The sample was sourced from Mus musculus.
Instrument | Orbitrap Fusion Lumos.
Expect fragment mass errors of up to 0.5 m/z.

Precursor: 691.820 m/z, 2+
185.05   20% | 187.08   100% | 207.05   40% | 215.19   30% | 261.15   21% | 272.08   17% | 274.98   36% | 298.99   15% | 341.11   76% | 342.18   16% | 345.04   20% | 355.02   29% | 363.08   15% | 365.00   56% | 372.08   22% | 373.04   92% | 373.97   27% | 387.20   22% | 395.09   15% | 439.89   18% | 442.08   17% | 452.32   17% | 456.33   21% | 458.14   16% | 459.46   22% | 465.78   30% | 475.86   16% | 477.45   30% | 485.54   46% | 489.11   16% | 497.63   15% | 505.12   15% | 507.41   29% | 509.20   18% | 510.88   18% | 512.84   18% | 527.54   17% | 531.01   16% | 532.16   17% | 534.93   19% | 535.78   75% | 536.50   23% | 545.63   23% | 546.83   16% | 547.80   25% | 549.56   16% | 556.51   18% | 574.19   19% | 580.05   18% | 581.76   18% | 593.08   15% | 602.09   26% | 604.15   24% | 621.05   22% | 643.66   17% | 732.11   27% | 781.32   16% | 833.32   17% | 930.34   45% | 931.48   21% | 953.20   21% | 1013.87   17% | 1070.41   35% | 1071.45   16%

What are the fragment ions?
373.04: y3 +TPR; 604.15: y6 +SGS; 732.11: y7 +Q; 833.32: y8 +T; 930.34: y9 +P; 465.78: y9^2+; 215.19: b2 +TL; 442.08: y4-H2O; 1070.41: y11-H3PO4; 535.78: y11-H3PO4^2+; 355.02: b4-H3PO4; 532.16: b5-H2O; 187.08: a2; 272.08: y2 or b3; 373.97: y3 M+1; 931.48: y9 M+1; 1071.45: y11-H3PO4 M+1

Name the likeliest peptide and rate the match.
TLGT[Phospho]PTQSGSTPR
Conf.: confident
Other contenders: n/a

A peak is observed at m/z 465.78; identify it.
For m/z 465.78, the assignment is y9^2+: the last 9 residues (PTQSGSTPR), charge 2+.

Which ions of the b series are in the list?
b2.

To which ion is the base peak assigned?
m/z 187.08 = a2; the first 2 residues (TL), charge 1+, minus CO.

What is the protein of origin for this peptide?
Nucleoporin NUP35 (Nup35, Q8R4R6), residues 269 to 281.